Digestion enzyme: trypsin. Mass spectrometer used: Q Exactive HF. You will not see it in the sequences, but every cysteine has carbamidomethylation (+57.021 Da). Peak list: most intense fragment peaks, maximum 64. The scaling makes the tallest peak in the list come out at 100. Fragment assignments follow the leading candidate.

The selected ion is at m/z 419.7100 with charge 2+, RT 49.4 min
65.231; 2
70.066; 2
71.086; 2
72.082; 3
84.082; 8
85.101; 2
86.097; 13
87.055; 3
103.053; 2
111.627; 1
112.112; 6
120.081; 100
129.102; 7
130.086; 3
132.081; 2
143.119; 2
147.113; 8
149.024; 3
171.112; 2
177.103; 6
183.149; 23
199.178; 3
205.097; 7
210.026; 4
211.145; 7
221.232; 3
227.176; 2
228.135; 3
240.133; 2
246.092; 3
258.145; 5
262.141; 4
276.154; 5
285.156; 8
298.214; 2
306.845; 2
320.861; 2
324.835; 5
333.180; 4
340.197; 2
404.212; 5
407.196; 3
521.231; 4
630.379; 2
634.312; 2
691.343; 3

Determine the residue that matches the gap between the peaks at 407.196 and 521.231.
The gap is 114.035, which matches asparagine (N), residue mass 114.043.

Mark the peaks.
- y1 +K, 147.113
- y2 +E, 276.154
- y3 +M, 407.196
- y4 +N, 521.231
- y5 +L, 634.312
- y6 +G, 691.343
- b2 +FG, 205.097
- y1-H2O, 129.102
- y1-NH3, 130.086
- y2-H2O, 258.145
- a2, 177.103
- int GL, 171.112
- int LN, 228.135
- int NM, 246.092
- int GLN, 285.156
- imm K-NH3, 84.082
- imm L/I, 86.097
- imm N, 87.055
- imm F, 120.081

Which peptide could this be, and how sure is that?
FGLNMEK
Confidence: 0.99

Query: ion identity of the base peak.
Peak at m/z 120.081, assigned imm F: the immonium ion of phenylalanine.

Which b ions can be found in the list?
b2.

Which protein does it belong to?
Penicillin-binding protein 2a (pbp2a, Q8DNB6), residues 489 to 495.

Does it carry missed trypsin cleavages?
No.